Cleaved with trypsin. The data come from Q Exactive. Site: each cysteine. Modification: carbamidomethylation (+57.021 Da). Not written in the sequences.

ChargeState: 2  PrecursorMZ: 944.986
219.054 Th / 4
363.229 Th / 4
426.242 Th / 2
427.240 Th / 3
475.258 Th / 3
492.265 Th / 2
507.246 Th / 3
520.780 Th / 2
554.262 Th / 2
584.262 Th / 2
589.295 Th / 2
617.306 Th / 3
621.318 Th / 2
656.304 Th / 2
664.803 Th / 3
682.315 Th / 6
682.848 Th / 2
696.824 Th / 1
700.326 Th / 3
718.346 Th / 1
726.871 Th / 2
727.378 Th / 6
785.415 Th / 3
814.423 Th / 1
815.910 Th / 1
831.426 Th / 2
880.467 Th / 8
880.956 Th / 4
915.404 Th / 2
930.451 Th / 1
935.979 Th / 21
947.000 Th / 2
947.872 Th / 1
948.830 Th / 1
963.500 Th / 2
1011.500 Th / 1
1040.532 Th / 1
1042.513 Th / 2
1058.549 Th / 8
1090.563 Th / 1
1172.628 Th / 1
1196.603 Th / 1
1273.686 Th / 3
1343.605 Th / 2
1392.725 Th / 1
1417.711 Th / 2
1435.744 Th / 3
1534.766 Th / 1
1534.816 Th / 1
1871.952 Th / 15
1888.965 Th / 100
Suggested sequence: not identified
Neutral mass: 1887.957 Da